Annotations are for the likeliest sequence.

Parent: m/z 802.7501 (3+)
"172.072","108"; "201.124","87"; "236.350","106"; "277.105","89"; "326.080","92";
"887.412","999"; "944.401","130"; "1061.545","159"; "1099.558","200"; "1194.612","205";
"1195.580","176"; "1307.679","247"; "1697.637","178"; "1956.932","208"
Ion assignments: y2 +EE at 277.105, y7 at 887.412, y9 +IV at 1099.558, y18 2+ at 1061.545, b1 +[+43.0058]-Q at 172.072, b10 at 1194.612, b11 +L at 1307.679, int. TV at 201.124
Leading candidate: [+43.0058]-QLINTVHVDMLIVPLRDEEE (40%)

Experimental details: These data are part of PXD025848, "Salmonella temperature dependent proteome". The sample was taken from Salmonella enterica subsp. enterica serovar Typhimurium str. 14028S. Conditions of this sample: strain: 14028s (NCTC 12023); genotype: wild type; material: whole cell lysate; treatment: growth temperature 20 °C; medium: LB medium. Digestion enzyme: trypsin. The data come from Q Exactive.